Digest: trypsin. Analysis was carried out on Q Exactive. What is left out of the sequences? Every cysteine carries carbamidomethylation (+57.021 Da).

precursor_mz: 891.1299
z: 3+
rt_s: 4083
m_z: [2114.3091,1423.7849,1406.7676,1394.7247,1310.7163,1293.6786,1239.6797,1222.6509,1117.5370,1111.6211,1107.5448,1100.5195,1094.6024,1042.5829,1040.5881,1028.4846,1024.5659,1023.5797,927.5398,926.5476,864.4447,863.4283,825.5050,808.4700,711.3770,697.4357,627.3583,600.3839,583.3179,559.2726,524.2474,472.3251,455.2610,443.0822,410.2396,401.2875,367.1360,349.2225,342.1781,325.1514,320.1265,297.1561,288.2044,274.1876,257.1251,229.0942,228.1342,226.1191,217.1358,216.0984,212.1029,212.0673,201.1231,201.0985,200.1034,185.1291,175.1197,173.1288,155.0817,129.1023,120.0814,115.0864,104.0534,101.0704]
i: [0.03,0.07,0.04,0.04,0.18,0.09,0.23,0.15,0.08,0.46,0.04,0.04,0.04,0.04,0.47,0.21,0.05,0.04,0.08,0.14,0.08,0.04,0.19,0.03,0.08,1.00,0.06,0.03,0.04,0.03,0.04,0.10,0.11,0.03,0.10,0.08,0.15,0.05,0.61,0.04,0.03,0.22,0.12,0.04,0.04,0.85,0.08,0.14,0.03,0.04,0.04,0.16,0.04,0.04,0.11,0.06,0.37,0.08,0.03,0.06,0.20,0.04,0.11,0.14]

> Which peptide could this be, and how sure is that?
NNILQQSTM[Oxidation]AMLAQANTQPQAILR
Match confidence: high, 99%

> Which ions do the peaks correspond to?
697.4357 y6
229.0942 b2
342.1781 b3
1040.5881 y9
1111.6211 y10
175.1197 y1
1239.6797 y11
297.1561 internal-PQA
1028.4846 b9-H2O
825.5050 y7
1310.7163 y12
212.0673 b2-NH3
1222.6509 y11-NH3
926.5476 y8
101.0704 Imm-Q
226.1191 internal-QP
288.2044 y2
200.1034 internal-AQ
104.0534 Imm-M
455.2610 b4
472.3251 y4
410.2396 internal-PQAI
1293.6786 y12-NH3
1117.5370 b10
228.1342 internal-NI
711.3770 b6
401.2875 y3
1423.7849 y13
185.1291 internal-LA
349.2225 y6^2
1100.5195 b10-NH3
1406.7676 y13-NH3
201.0985 a2
257.1251 internal-QQ
1094.6024 y10-NH3
325.1514 b3-NH3
216.0984 internal-QS
583.3179 b5
320.1265 internal-TM[Oxidation]A
808.4700 y7-NH3
600.3839 y5